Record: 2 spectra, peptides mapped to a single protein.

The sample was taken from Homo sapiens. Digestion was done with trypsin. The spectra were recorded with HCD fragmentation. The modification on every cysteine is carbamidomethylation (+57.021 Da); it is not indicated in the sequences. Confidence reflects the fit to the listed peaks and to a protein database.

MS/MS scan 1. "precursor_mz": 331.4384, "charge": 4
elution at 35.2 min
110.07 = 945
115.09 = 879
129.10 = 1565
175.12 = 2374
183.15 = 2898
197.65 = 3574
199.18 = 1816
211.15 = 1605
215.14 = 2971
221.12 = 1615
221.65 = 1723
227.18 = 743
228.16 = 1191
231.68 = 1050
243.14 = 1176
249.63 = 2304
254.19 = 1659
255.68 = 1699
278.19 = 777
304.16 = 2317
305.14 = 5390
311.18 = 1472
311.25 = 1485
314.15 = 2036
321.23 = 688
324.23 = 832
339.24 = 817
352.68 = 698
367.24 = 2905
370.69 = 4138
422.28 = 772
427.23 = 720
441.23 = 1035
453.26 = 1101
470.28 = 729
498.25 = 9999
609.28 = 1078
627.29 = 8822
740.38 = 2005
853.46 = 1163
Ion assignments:
| m/z | ion |
|---|---|
| 175.12 | y1 +R |
| 304.16 | y2 +E |
| 441.23 | y3 +H |
| 221.12 | y3 2+ |
| 498.25 | y4 +G |
| 249.63 | y4 2+ |
| 627.29 | y5 +Q(deam) |
| 314.15 | y5 2+ |
| 740.38 | y6 +L |
| 370.69 | y6 2+ |
| 853.46 | y7 +L |
| 427.23 | y7 2+ |
| 470.28 | b4 |
| 609.28 | y5-H2O |
| 305.14 | y5-H2O 2+ |
| 453.26 | b4-NH3 |
| 183.15 | int(PI-CO) |
| 199.18 | int(IL-CO) |
| 211.15 | int(PI) |
| 215.14 | int(LQ(deam)-CO) |
| 227.18 | int(IL) |
| 243.14 | int(LQ(deam)) |
| 324.23 | int(PIL) |
| 339.24 | int(KPI) |
| 110.07 | imm H |
Possible identities:
1. MKPILLQ(deam)GHER | 99%

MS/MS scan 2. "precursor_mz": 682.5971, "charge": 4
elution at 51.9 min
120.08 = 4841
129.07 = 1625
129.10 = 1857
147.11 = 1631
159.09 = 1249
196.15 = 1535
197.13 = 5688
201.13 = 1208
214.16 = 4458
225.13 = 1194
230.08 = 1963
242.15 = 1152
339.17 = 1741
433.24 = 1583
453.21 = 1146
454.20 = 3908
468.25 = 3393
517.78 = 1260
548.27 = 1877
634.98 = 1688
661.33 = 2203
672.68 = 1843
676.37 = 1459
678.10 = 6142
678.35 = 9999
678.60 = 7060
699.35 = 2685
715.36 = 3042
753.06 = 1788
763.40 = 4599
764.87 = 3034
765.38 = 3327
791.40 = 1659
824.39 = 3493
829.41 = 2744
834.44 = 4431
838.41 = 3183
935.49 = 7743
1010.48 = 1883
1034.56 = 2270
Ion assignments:
| m/z | ion |
|---|---|
| 147.11 | y1 +K |
| 433.24 | y4 +NTA |
| 548.27 | y5 +D |
| 676.37 | y6 +K |
| 763.40 | y7 +S |
| 834.44 | y8 +A |
| 935.49 | y9 +T |
| 468.25 | y9 2+ |
| 1034.56 | y10 +V |
| 517.78 | y10 2+ |
| 634.98 | y17 3+ |
| 672.68 | y18 3+ +L |
| 715.36 | y19 3+ +Q |
| 753.06 | y20 3+ +I |
| 791.40 | y21 3+ +D |
| 829.41 | y22 3+ +N |
| 242.15 | b2 +QI |
| 129.10 | y1-H2O |
| 201.13 | y2-NH3 |
| 225.13 | b2-NH3 |
| 339.17 | b3-NH3 |
| 453.21 | b4-H2O |
| 454.20 | b4-NH3 |
| 699.35 | b12-H2O 2+ |
| 764.87 | b13-H2O 2+ |
| 838.41 | b14-H2O 2+ |
| 214.16 | a2 |
| 678.10 | precursor-H2O 4+ |
| 678.35 | precursor-NH3 4+ |
| 230.08 | int(ND) |
| 120.08 | imm F |
| 678.60 | precursor-NH3 4+ isotope |
| 765.38 | b13-H2O 2+ isotope |
Possible identities:
1. QINDIQLSRDMTMFVTASKDNTAK | 99%

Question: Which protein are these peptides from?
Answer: Eukaryotic translation initiation factor 3 subunit I (EIF3I, Q13347).

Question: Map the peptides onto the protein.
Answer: MKPILLQGHER (1-11), QINDIQLSRDMTMFVTASKDNTAK (190-213).

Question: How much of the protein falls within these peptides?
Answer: 11% of the protein: 35 of 325 residues.